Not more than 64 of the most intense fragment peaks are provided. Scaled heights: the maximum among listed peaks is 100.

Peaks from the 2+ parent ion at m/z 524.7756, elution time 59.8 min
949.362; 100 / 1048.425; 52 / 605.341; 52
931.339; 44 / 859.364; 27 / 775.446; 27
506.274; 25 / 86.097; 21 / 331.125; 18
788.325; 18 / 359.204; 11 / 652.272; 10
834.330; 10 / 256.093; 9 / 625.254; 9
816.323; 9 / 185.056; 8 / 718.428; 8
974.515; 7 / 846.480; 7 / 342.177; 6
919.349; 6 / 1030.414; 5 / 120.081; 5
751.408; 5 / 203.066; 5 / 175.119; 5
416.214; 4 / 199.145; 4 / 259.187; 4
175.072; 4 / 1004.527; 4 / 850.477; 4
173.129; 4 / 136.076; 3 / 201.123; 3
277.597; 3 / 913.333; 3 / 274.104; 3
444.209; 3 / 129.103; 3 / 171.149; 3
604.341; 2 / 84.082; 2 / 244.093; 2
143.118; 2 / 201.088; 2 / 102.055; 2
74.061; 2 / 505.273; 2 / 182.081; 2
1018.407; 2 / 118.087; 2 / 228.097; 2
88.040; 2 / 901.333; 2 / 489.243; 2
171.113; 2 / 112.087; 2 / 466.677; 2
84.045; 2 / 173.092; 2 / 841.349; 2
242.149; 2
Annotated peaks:
175.12	y1
359.20	y3
506.27	y4
605.34	y5
718.43	y6
775.45	y7
846.48	y8
203.07	b2
274.10	b3
331.13	b4
444.21	b5
342.18	y3-NH3
489.24	y4-NH3
185.06	b2-H2O
256.09	b3-H2O
88.04	a1
175.07	a2
416.21	a5
242.15	int AGI
86.10	L/I immonium
112.09	R-NH3 immonium
120.08	F immonium
Peptide call: DSAGIVFPSR [99%]
Calculated monoisotopic mass: 1047.5349 Da; Matched intensity: 38%; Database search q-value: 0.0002; Protein: NHS-like protein 1 (NHSL1, Q5SYE7); Protein's organism: Homo sapiens; Observed mass: 1047.537 Da

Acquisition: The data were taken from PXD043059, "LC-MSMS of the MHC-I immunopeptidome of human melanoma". The sample derives from Homo sapiens. Experimental condition: extract: MHC class I immunoprecipitated peptides. The samples were not digested with a protease. Instrument used: orbitrap.